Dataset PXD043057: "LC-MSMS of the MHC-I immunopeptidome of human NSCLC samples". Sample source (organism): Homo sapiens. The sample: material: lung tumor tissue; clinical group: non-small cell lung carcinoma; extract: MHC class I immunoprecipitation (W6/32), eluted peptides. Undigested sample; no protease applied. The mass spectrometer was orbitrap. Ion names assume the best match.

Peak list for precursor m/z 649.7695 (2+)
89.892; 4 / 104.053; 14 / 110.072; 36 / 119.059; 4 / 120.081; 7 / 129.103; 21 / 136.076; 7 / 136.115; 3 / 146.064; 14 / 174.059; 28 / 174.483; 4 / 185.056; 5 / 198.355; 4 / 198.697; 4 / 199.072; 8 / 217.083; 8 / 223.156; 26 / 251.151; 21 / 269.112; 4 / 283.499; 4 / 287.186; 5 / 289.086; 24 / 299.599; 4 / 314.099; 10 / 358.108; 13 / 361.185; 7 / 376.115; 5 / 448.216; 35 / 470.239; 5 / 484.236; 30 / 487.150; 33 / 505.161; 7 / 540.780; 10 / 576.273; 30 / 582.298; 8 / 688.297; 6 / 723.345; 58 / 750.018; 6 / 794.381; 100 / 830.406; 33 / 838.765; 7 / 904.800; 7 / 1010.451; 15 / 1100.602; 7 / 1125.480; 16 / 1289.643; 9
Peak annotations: 361.19: y3 +ARD, 448.22: y4 +S, 576.27: y5 +Q, 723.35: y6 +F, 794.38: y7 +A, 1010.45: y9 +SE, 1125.48: y10 +D, 174.06: b1 +(+42.01)-M, 289.09: b2 +D, 376.12: b3 +S, 505.16: b4 +E, 358.11: b3-H2O, 487.15: b4-H2O, 146.06: a1, 199.07: int. SE-H2O, 217.08: int. SE, 104.05: imm. M, 120.08: imm. F
Best hit: (+42.01)-MDSEAFQSARD
P(correct): 99%
Chemical formula: C52H79N15O22S
Mass error: -0.0 ppm
Species: Homo sapiens
Measured neutral mass: 1297.524 Da
Residues whose order the peaks leave open: A9-D11